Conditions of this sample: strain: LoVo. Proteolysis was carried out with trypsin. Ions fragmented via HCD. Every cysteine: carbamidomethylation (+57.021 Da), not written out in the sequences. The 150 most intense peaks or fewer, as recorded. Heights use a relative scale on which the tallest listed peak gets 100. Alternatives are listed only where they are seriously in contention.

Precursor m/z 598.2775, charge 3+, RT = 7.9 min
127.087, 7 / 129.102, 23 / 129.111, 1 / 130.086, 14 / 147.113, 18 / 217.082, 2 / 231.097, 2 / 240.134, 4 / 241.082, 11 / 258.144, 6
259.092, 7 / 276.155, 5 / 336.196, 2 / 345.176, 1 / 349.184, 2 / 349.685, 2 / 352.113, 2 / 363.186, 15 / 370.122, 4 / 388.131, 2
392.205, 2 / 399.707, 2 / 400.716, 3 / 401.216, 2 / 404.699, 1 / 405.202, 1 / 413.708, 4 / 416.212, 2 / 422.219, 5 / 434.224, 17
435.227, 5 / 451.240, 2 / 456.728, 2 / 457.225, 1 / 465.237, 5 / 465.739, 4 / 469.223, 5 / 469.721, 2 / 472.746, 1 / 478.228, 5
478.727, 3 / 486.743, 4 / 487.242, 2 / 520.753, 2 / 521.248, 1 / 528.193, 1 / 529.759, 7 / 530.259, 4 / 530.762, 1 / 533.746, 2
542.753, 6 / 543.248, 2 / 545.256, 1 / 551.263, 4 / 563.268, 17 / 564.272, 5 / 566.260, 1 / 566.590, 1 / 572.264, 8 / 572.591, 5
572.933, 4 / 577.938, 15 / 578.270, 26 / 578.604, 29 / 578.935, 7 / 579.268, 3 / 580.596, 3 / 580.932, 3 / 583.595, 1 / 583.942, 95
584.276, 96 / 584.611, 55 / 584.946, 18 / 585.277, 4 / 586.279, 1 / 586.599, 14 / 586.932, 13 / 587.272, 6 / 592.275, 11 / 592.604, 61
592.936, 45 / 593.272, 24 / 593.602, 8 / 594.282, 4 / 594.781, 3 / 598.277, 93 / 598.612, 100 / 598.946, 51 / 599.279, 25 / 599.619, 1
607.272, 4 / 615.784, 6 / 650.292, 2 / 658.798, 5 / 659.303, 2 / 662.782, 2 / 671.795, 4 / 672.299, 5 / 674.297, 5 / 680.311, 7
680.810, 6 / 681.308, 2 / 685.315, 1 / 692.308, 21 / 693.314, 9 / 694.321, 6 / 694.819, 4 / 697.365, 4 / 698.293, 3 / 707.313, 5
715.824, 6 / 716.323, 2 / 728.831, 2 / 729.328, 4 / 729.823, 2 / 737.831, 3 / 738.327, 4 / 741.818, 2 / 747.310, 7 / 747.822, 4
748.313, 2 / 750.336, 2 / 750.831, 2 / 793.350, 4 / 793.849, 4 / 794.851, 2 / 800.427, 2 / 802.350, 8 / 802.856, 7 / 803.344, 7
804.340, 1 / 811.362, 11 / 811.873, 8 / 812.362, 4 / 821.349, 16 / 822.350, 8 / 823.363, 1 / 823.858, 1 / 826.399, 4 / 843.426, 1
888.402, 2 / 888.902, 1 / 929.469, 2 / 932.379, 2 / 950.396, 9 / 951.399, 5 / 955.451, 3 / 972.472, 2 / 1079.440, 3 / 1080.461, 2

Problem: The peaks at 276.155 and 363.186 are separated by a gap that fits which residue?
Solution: It works out to 87.031, which fits serine (S) (residue mass 87.032).

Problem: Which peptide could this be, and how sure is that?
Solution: [Carbamyl]-KKREEEEEEEASEK [confident, 99%]

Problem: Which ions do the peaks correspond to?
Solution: 147.113 is y1, 276.155 is y2, 363.186 is y3, 434.224 is y4, 563.268 is y5, 692.308 is y6, 821.349 is y7, 950.396 is y8, 1079.440 is y9, 747.310 is y12(2+), 811.362 is y13(2+), 843.426 is b6, 422.219 is b6(2+), 972.472 is b7, 486.743 is b7(2+), 551.263 is b8(2+), 615.784 is b9(2+), 680.311 is b10(2+), 715.824 is b11(2+), 129.102 is y1-18, 130.086 is y1-17, 258.144 is y2-18, 345.176 is y3-18, 416.212 is y4-18, 545.256 is y5-18, 674.297 is y6-18, 932.379 is y8-18, 802.350 is y13-18(2+), 697.365 is b5-17, 349.184 is b5-17(2+), 826.399 is b6-17, 413.708 is b6-17(2+), 955.451 is b7-17, 478.228 is b7-17(2+), 542.753 is b8-17(2+), 607.272 is b9-17(2+), 671.795 is b10-17(2+), 707.313 is b11-17(2+), 750.336 is b12-18(2+), 592.275 is prec-18(3+), 592.604 is prec-17(3+), 598.277 is prec(3+), 217.082 is internal-SE, 231.097 is internal-EE-28, 241.082 is internal-EE-18, 259.092 is internal-EE, 435.227 is y4 13C, 478.727 is b7-17(2+) 13C, 487.242 is b7(2+) 13C, 564.272 is y5 13C, 592.936 is prec-17(3+) 13C, 593.272 is prec-17(3+) 13C2, 593.602 is prec-17(3+) 13C3, 598.612 is prec(3+) 13C, 598.946 is prec(3+) 13C2, 599.279 is prec(3+) 13C3, 672.299 is b10-17(2+) 13C, 680.810 is b10(2+) 13C, 681.308 is b10(2+) 13C2, 693.314 is y6 13C, 694.321 is y6 13C2, 716.323 is b11(2+) 13C, 802.856 is y13-18(2+) 13C, 822.350 is y7 13C, 951.399 is y8 13C

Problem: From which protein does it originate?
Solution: Pre-mRNA-splicing factor ATP-dependent RNA helicase DHX16 (DHX16, O60231), residues 130 to 143.

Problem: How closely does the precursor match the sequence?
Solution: By calculation the m/z is 598.2780, which means an error of -0.9 ppm.

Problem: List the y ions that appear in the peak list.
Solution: y1, y2, y3, y4, y5, y6, y7, y8, y9, y12 and y13.

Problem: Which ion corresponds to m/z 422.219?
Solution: The ion observed at m/z 422.219 is b6(2+). It represents the first 6 residues (KKREEE), charge 2+.